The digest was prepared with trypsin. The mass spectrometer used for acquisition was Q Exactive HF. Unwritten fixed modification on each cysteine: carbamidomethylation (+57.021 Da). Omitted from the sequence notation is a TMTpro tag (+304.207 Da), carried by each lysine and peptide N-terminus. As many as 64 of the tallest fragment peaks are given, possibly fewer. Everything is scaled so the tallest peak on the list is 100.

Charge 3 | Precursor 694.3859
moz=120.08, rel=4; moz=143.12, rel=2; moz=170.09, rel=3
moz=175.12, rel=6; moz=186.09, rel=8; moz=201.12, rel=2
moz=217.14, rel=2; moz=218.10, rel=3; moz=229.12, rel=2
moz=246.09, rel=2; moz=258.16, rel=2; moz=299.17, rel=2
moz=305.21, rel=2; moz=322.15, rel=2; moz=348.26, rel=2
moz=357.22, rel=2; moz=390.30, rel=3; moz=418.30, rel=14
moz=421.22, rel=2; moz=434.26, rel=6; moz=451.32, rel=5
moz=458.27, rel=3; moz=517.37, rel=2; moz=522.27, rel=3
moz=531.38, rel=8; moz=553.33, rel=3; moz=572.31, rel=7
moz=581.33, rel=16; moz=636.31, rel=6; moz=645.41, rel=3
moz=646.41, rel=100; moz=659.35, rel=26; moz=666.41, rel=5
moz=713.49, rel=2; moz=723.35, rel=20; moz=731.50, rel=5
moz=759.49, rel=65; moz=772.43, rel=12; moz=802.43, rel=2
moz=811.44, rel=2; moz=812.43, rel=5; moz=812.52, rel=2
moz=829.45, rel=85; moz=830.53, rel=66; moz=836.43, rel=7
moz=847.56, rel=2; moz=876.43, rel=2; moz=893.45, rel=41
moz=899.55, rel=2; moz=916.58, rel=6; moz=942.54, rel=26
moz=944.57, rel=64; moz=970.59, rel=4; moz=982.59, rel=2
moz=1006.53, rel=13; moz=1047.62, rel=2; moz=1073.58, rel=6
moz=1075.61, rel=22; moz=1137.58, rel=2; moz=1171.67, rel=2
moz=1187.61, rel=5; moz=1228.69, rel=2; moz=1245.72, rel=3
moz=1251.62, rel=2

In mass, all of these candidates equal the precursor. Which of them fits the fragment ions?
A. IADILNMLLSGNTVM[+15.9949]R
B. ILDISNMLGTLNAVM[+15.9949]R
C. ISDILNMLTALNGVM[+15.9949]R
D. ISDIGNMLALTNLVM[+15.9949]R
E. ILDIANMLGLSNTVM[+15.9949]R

E; ILDIANMLGLSNTVM[+15.9949]R.

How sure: 99%
Ion assignments:
ion	m/z
b3	646.41
y8-CH4SO	829.45
b5	830.53
b4	759.49
b6	944.57
y8	893.45
y6-CH4SO	659.35
y9-CH4SO	942.54
b7	1075.61
y6	723.35
b1	418.30
y9	1006.53
y7-CH4SO	772.43
b2	531.38
int. AN	186.09
y5-CH4SO	572.31
y7	836.43
y1	175.12
y5	636.31
y10-CH4SO	1073.58
a6	916.58
y11-CH4SO	1187.61
a4	731.50
y4-CH4SO	458.27
b9	1245.72
y4	522.27
int. NM-CO	218.10
a1	390.30
int. IAN	299.17
y8-NH3	876.43
y3	421.22
int. NM	246.09
cleaved tag	305.21
b9-NH3	1228.69
int. LD	229.12
y10	1137.58
int. LS	201.12
y3-CH4SO	357.22
y2-CH4SO	258.16
b5-H2O	812.52
y11	1251.62
y2	322.15
b8-NH3	1171.67
a7	1047.62